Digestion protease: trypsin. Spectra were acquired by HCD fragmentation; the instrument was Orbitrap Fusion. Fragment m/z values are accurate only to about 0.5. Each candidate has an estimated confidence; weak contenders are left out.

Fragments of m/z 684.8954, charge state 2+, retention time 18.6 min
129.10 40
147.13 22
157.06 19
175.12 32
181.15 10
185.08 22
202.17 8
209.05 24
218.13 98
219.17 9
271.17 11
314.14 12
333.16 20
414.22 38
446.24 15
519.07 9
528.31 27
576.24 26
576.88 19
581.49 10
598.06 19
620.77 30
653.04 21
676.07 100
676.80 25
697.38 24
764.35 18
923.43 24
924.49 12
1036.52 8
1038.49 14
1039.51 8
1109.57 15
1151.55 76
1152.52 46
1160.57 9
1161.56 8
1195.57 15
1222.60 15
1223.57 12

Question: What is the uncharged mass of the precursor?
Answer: Subtract 1.00728 from the m/z and multiply the result by 2: 1367.776 Da.

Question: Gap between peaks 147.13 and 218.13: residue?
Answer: Observed difference: 71.00. Matching residue: alanine (A). Residue mass: 71.04.

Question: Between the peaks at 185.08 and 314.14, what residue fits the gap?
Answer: That is a gap of 129.06, so it matches glutamate (E) (residue mass 129.04).

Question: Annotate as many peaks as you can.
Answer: {"y(1) +K": 147.13, "y(2) +A": 218.13, "y(3) +D": 333.16, "y(4) +L": 446.24, "y(9)(2+)": 528.31, "b(2) +IA": 185.08, "b(3) +E": 314.14, "b(6) +VRK": 697.38, "b(8) +PE": 923.43, "b(9) +L": 1036.52, "b(10) +D": 1151.55, "b(10)(2+)": 576.24, "b(11) +A": 1222.60, "y(1)-H2O": 129.10, "y(9)-NH3": 1038.49, "a(2)": 157.06, "precursor-H2O(2+)": 676.07, "precursor-NH3(2+)": 676.80, "b(8) iso1": 924.49, "y(9)-NH3 iso1": 1039.51, "b(10) iso1": 1152.52, "b(11) iso1": 1223.57}

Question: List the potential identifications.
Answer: IAEVRKPELDAK
Confidence: confident

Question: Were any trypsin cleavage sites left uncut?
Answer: Yes, 1; the enzyme did not cut after R5.

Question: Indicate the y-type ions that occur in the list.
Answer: y1, y2, y3, y4 and y9.